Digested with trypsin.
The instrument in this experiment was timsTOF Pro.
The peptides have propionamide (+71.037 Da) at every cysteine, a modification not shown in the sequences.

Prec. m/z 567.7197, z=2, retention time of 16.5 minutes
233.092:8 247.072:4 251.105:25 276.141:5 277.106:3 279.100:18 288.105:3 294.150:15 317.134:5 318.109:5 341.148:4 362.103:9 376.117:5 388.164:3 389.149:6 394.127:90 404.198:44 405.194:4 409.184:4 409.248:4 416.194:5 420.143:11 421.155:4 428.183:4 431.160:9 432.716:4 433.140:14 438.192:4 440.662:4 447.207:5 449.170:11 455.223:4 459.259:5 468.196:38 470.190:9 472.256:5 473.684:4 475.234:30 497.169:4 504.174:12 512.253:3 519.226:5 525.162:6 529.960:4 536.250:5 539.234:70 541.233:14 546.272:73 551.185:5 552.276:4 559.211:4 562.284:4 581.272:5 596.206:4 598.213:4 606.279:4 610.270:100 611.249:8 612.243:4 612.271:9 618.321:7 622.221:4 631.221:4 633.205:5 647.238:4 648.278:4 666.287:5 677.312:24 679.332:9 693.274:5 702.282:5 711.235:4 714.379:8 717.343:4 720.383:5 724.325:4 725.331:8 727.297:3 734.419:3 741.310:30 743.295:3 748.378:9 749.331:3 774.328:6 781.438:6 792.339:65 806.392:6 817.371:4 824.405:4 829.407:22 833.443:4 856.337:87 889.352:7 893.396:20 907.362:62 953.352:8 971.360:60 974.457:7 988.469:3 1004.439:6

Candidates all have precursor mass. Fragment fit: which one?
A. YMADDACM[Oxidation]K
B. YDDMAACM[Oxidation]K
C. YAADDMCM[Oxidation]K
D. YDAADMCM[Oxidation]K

The answer is B, YDDMAACM[Oxidation]K. Matched b and y ions stand at 5 for A, 11 for B, 3 for C and 5 for D.

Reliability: 0.99
Marked peaks:
- 251.105: a2
- 279.100: b2
- 294.150: y2
- 362.103: DDM internal
- 376.117: b3-H2O
- 389.149: DMAA internal
- 394.127: b3
- 404.198: y3-CH4SO
- 433.140: DDMA internal
- 468.196: y3
- 475.234: y4-CH4SO
- 497.169: a4
- 525.162: b4
- 539.234: y4
- 546.272: y5-CH4SO
- 559.211: precursor-NH3++
- 596.206: b5
- 610.270: y5
- 677.312: y6-CH4SO
- 741.310: y6
- 792.339: y7-CH4SO
- 856.337: y7
- 907.362: y8-CH4SO
- 953.352: y8-H2O
- 971.360: y8